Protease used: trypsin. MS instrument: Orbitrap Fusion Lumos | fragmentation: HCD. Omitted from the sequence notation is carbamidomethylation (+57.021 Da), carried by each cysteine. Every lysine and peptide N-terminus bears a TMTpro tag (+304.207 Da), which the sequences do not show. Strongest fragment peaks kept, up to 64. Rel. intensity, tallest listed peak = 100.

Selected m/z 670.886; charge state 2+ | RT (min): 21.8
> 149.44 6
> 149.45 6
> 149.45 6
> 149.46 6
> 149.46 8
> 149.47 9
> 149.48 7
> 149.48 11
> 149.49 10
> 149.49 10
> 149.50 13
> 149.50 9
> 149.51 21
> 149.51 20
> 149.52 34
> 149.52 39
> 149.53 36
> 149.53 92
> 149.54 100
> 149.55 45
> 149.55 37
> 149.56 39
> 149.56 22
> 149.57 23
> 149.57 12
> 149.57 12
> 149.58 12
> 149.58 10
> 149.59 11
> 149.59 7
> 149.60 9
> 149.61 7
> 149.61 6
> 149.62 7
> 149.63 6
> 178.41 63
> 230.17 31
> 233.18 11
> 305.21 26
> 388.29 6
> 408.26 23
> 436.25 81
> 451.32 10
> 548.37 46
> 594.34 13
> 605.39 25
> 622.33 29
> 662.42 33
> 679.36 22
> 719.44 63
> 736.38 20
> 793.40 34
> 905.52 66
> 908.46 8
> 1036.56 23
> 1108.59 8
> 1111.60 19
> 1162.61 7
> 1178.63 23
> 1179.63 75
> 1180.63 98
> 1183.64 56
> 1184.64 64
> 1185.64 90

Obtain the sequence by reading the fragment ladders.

The 2+ precursor at m/z 670.886 corresponds to a neutral mass of 1339.757 Da.

The y ladder begins at 19.018 (water plus a proton) and is read from the C-terminus:
y1 451.32: +432.30 = K(+304.21)
y2 548.37: +97.05 = P
y3 605.39: +57.02 = G
y4 662.42: +57.03 = G
y5 719.44: +57.02 = G
y6 905.52: +186.08 = W
The gap from the last y ion to the whole peptide (MH+) is 435.24, which corresponds to M with the terminal +304.21

b ladder as read from the N-terminus, with a proton (1.007) as the base:
b1 436.25: +435.24 = M with the terminal +304.21
b2 622.33: +186.08 = W
b3 679.36: +57.03 = G
b4 736.38: +57.02 = G
b5 793.40: +57.02 = G
Last b ion to whole peptide (MH+, less water): 529.35 = possibly K(+304.21) + P

Result: MWGGGPK, 1339.757 Da (calculated).

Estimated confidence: 99%
Fragment annotation: 436.25 [b(1)] | 905.52 [y(6)] | 719.44 [y(5)] | 548.37 [y(2)] | 793.40 [b(5)] | 662.42 [y(4)] | 622.33 [b(2)] | 305.21 [tag ion] | 605.39 [y(3)] | 408.26 [a(1)] | 679.36 [b(3)] | 736.38 [b(4)] | 594.34 [a(2)] | 451.32 [y(1)]